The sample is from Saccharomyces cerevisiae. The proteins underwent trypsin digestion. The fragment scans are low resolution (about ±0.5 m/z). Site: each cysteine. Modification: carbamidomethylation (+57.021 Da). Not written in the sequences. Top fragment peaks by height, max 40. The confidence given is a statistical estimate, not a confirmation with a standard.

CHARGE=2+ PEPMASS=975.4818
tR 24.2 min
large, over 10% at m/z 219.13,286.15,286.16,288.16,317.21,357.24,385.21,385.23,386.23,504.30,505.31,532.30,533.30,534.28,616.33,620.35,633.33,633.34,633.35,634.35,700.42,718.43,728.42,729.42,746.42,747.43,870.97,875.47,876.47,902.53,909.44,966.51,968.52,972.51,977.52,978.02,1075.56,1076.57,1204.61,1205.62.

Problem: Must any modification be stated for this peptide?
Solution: Negative.

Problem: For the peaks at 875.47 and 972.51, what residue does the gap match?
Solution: The residue mass of proline (P) is 97.05, which matches the gap of 97.04.

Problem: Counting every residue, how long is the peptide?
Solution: Peptide length = 17 residues.

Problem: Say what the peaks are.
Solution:
* 286.15 = b3
* 357.24 = a4
* 385.23 = b4
* 386.23 = b4 isotope
* 504.30 = a5
* 532.30 = b5
* 533.30 = b5 isotope
* 616.33 = b6-NH3
* 620.35 = y5
* 633.35 = b6
* 718.43 = a7
* 728.42 = b7-H2O
* 746.42 = b7
* 875.47 = b8
* 876.47 = b8 isotope
* 966.51 = prec-H2O++
* 972.51 = b9
* 1075.56 = y9
* 1076.57 = y9 isotope
* 1204.61 = y10

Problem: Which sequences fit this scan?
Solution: {"PGMVFTIEPMINEGTWK": 0.99}

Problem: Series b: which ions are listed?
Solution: b3, b4, b5, b6, b7, b8 and b9.

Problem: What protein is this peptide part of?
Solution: Methionine aminopeptidase 1 (MAP1, Q01662), residues 320 to 336.

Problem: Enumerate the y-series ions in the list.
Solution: y5, y9 and y10.

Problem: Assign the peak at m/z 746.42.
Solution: m/z 746.42 is b7: the first 7 residues (PGMVFTI), charge 1+.